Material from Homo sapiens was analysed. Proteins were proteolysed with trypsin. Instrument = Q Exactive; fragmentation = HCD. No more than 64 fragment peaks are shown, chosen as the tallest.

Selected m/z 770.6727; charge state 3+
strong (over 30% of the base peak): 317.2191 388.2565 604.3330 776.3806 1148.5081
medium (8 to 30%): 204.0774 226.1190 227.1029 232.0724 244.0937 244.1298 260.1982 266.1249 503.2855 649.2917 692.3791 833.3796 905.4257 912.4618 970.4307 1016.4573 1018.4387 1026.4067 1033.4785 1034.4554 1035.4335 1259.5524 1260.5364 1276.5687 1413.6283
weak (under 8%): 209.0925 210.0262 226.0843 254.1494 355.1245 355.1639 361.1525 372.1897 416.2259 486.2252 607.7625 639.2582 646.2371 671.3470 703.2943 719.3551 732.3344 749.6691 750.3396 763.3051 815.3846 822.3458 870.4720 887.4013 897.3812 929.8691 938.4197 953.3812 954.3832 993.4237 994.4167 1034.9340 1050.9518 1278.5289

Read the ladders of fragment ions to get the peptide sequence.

For precursor m/z 770.6727 and charge 3+: neutral mass 2308.996 Da.

y fragments, read from the C-terminus, starting with one water and one proton (19.018):
y2 260.1982: +241.1804 = tentatively K + L/I, order unknown
y3 317.2191: +57.0209 = G
y4 388.2565: +71.0374 = A
y5 503.2855: +115.0290 = D
y6 604.3330: +101.0475 = T
y7 719.3551: +115.0221 = D
y8 776.3806: +57.0255 = G
y9 905.4257: +129.0451 = E
y10 1033.4785: +128.0528 = Q
y11 1148.5081: +115.0296 = D
y12 1276.5687: +128.0606 = Q
y13 1413.6283: +137.0596 = H
The whole peptide (MH+) lies 896.38 above the last y ion, matching a gap (residues unknown)

From the N-terminus, the b series, with one proton (1.007) as its origin:
b2 244.1298: +243.1225 = tentatively D + K, or R + S, order unknown
b3 372.1897: +128.0599 = Q
b(n) 486.2252: +114.0355 = maybe N, or G + G
b(n) 649.2917: +163.0665 = Y
b(n) 750.3396: +101.0479 = T
b(n) 897.3812: +147.0416 = M(+15.99)

Result: <243.1225>Q<114.0355>YTM[Oxidation]HQDQEGDTDAG<241.1804>, incomplete where a mass is shown.

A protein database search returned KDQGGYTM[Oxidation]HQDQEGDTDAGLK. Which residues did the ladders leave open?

Gap 243.1225 -> KD (243.122)
Gap 114.0355 -> GG (114.043)
Gap 241.1804 -> LK (241.179)
Peptide mass: 2308.987 Da (calculated).

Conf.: high
Ion assignments:
226.12 → b2-H2O
227.10 → b2-NH3
244.09 → int(DQ)
244.13 → b2
260.20 → y2
266.12 → int(HQ)
317.22 → y3
355.16 → b3-NH3
372.19 → b3
388.26 → y4
486.23 → b5
503.29 → y5
604.33 → y6
639.26 → b11++
649.29 → b6
703.29 → b12++
719.36 → y7
732.33 → b7-H2O
750.34 → b7
776.38 → y8
822.35 → y15-H2O++
833.38 → b8-CH4SO
887.40 → y9-H2O
897.38 → b8
905.43 → y9
1016.46 → y10-NH3
1033.48 → y10
1148.51 → y11
1259.55 → y12-NH3
1276.57 → y12
1413.63 → y13